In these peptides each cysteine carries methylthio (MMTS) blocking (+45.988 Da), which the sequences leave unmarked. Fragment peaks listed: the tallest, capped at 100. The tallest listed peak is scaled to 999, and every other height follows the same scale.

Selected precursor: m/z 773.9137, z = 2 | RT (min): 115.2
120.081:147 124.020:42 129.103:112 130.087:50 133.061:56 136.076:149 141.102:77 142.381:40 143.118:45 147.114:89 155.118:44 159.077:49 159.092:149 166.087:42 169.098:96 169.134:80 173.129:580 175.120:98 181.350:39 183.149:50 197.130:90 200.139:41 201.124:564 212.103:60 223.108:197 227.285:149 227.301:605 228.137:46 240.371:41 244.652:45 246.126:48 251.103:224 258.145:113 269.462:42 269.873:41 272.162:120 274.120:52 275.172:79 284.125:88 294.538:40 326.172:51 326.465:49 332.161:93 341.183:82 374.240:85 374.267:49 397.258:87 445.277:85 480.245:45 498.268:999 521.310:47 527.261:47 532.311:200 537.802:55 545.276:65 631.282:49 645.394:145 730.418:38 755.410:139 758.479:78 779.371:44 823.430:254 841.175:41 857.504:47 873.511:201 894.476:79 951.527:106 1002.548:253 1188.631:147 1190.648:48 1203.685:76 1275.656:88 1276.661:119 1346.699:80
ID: SLASWEDLLSAVQK [strong, 90%]
Modifications: none; Mass error: +5.8 ppm; Bonds covered: 12 of 13; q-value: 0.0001; Order taken from the database: S1-L2
What each peak is: 173.13 -> a2, 201.12 -> b2, 1002.55 -> y9, 873.51 -> y8, 532.31 -> y5, 159.09 -> imm W, 1188.63 -> y10, 645.39 -> y6, 272.16 -> b3, 1276.66 -> y11+i, 258.15 -> y2-17, 129.10 -> y1-18, 147.11 -> y1, 1275.66 -> y11, 374.24 -> y3, 445.28 -> y4, 341.18 -> b4-18, 1346.70 -> y12, 275.17 -> y2, 758.48 -> y7, 545.28 -> b5, 130.09 -> y1-17, 527.26 -> b5-18

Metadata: The sample originates from Arabidopsis thaliana. The sample: strain: Col-0; material: seedlings, 7-day-old; extract: streptavidin pull-down of biotinylated proteins, on-bead trypsin digest. enzyme=trypsin. Fragment spectra were generated by HCD and measured on Orbitrap Exploris 480.